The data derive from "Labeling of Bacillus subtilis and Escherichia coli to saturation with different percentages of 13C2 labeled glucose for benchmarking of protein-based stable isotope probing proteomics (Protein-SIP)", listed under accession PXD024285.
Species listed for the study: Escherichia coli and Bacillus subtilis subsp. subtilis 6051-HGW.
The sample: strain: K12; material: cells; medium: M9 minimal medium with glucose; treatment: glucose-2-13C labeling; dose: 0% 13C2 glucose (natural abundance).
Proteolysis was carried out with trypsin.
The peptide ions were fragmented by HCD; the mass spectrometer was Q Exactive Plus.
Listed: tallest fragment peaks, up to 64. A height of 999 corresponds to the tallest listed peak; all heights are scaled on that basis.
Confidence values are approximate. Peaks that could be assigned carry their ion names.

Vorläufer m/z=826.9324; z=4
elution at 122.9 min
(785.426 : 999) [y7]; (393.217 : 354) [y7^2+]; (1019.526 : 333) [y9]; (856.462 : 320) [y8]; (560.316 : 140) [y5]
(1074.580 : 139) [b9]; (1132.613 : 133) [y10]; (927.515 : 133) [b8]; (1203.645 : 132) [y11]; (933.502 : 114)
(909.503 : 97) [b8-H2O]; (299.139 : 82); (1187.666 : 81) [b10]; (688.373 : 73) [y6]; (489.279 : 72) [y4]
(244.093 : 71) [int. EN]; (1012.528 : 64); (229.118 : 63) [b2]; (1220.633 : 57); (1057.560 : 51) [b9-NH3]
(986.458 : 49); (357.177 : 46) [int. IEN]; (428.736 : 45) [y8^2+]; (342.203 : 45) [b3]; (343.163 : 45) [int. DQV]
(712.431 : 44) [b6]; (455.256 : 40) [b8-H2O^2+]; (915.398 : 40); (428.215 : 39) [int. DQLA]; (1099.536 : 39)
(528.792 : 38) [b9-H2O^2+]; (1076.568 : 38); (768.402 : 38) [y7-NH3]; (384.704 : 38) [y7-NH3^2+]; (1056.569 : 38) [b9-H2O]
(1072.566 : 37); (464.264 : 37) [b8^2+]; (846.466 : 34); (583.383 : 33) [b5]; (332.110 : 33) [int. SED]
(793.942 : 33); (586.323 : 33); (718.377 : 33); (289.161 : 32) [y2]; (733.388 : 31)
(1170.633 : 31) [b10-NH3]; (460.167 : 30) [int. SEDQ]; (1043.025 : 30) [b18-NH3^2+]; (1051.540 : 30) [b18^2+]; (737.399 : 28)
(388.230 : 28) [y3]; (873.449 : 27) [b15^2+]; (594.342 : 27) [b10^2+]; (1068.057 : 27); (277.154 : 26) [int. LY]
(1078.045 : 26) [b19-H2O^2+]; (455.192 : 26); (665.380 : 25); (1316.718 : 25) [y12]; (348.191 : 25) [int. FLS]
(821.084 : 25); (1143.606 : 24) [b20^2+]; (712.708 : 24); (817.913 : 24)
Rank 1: DLIKIENTFLSEDQVDQLALYAPQATVNR 99%
Chemical formula: C146H234N38O49; Matched intensity: 83%; Bonds covered: 19 of 28; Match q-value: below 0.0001; Precursor neutral mass: 3303.700 Da; Residues whose order the peaks leave open: D1-L2, K4-I5, N7-T8, S11-V15, D16-Q17, N28-R29